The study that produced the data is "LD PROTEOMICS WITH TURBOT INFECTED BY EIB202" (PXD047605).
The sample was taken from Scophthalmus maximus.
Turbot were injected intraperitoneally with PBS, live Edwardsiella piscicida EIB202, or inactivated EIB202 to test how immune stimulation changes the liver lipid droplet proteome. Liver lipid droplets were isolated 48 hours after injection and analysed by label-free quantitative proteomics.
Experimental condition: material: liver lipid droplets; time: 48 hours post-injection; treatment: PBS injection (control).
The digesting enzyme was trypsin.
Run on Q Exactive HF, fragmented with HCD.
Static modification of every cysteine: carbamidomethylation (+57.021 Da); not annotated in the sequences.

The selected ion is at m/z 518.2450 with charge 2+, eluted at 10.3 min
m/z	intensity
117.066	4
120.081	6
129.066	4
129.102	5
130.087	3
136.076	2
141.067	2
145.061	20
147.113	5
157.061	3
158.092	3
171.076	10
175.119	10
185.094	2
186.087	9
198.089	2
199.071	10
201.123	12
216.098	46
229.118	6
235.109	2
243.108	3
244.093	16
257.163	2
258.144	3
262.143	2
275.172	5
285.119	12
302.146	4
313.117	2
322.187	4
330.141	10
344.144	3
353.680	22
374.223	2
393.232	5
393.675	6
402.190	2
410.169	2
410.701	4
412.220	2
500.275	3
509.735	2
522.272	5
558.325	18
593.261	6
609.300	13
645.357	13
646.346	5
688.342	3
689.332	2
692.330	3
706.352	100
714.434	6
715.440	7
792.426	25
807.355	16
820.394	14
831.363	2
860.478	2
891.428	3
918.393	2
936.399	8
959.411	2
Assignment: SGANPSEAFR [confident, 99%]
Modified residues: none | Formula: C43H66N14O16 | Calculated mass: 1034.4781 Da | Stretches of unproven order: S1-G2, E7-A8
Ion assignments: 175.119 -> y1 | 322.187 -> y2 | 522.272 -> y4 | 609.300 -> y5 | 706.352 -> y6 | 353.680 -> y6 2+ | 820.394 -> y7 | 410.701 -> y7 2+ | 891.428 -> y8 | 145.061 -> b2 | 216.098 -> b3 | 330.141 -> b4 | 158.092 -> y1-NH3 | 688.342 -> y6-H2O | 689.332 -> y6-NH3 | 402.190 -> y7-NH3 2+ | 198.089 -> b3-H2O | 313.117 -> b4-NH3 | 410.169 -> b5-NH3 | 117.066 -> a2 | 302.146 -> a4 | 509.735 -> precursor-NH3 2+ | 129.066 -> int(GA) | 185.094 -> int(PS) | 186.087 -> int(AN) | 243.108 -> int(GAN) | 120.081 -> immonium F
Likely co-fragmented peptide: VEDVAEMDK (2+, m/z 518.24): 147.113 -> y1 | 229.118 -> b2 | 344.144 -> b3 | 593.261 -> y5 | 692.330 -> y6 | 807.355 -> y7 | 936.399 -> y8